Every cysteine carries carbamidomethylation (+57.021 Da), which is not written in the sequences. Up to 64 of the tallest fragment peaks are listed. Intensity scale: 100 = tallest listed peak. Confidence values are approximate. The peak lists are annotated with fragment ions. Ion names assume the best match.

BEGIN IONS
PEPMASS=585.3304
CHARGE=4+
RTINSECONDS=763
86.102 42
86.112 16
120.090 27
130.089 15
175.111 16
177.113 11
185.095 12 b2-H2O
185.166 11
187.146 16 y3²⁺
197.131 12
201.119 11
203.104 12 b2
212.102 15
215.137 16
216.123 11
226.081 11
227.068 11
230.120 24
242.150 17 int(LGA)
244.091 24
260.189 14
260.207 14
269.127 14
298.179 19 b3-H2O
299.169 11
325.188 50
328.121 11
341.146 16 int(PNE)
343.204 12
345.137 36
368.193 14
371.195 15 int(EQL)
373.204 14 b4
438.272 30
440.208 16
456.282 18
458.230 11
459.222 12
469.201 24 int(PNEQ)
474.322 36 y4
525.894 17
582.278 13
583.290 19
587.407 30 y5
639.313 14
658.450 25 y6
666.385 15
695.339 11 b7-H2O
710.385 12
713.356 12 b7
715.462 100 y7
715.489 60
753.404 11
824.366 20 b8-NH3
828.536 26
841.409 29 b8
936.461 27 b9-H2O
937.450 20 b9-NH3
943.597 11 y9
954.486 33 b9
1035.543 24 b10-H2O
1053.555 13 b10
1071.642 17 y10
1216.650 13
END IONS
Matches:
1. TTLGPNEQLVLTQDLGALTIIK (prob. 0.99)
Mods: none | Formula: C104H180N26O34 | Precursor error: -9.8 ppm | Matched intensity: 43% | Backbone bonds with an ion: 13 of 21 | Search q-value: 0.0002 | Observed mass: 2337.292 Da

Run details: Experimental condition: organism: Helicobacter pylori. Cleavage enzyme: trypsin.